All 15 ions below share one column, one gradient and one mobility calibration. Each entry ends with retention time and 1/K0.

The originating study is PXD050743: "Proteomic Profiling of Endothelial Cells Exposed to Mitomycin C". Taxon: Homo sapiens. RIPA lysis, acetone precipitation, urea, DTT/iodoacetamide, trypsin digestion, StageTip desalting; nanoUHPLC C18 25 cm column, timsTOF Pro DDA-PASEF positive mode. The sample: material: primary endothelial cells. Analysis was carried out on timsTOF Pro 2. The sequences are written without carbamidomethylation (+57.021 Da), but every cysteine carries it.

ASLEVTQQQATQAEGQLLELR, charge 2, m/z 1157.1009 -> 1/K0 1.263, RT 47.1 min
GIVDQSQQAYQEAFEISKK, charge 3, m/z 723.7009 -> 1/K0 0.966, RT 38.3 min
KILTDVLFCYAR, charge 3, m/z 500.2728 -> 1/K0 0.809, RT 46.7 min
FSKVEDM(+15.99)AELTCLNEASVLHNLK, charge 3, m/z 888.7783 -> 1/K0 1.139, RT 41.5 min
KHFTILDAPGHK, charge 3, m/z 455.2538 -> 1/K0 0.780, RT 13.7 min
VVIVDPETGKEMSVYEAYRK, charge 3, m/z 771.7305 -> 1/K0 1.040, RT 32.1 min
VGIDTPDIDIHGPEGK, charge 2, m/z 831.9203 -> 1/K0 1.074, RT 31.9 min
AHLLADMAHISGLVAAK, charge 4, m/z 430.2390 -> 1/K0 0.754, RT 43.2 min
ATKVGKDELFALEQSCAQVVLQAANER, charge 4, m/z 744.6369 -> 1/K0 0.988, RT 50.6 min
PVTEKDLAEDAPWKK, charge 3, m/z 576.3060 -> 1/K0 0.881, RT 22.9 min
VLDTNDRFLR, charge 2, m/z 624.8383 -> 1/K0 0.991, RT 20.8 min
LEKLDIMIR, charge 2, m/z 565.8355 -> 1/K0 0.940, RT 32.4 min
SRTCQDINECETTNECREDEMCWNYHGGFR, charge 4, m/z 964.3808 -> 1/K0 1.072, RT 24.6 min
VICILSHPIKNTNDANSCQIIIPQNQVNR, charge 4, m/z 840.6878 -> 1/K0 1.047, RT 37.3 min
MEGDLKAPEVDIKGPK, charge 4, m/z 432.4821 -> 1/K0 0.785, RT 23.8 min